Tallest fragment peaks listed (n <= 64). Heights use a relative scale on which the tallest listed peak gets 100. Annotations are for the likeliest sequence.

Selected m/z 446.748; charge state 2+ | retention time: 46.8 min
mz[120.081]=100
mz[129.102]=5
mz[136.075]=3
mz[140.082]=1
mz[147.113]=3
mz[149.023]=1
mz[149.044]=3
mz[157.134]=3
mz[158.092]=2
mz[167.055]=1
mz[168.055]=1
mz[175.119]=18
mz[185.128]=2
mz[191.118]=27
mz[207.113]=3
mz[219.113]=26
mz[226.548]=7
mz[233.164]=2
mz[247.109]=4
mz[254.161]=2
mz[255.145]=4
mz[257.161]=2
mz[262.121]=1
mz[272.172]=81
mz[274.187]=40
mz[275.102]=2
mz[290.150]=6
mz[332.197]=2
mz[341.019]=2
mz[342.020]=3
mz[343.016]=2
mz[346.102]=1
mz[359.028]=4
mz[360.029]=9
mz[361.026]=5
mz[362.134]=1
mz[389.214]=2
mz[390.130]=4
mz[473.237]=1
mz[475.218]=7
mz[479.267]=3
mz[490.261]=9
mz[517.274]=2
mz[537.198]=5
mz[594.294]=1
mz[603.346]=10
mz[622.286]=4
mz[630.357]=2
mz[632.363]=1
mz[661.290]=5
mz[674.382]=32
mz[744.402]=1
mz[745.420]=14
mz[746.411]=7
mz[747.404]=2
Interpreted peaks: F immonium = 120.081, int(AL-CO) = 157.134, y1-NH3 = 158.092, y1 = 175.119, int(AL) = 185.128, a2 = 191.118, b2 = 219.113, y2-NH3 = 257.161, y2 = 274.187, b3 = 290.150, y3 = 389.214, y4-NH3 = 473.237, y4 = 490.261, y5 = 603.346, y6 = 674.382, y7 = 745.420
Best candidate: FAALTDVR
Certainty: secure
Not ruled out: -
Modifications: none; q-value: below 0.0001; Measured neutral mass: 891.481 Da

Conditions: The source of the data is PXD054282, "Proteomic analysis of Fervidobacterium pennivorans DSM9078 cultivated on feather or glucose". Derived from Fervidobacterium pennivorans DSM 9078. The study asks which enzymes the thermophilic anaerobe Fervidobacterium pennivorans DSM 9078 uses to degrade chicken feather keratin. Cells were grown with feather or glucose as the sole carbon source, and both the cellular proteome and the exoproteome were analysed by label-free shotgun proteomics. Experimental condition: strain: DSM 9078; genome: CP003260. The peptides come from proteins digested with trypsin. Measurements were performed with Orbitrap Exploris 480 as the instrument.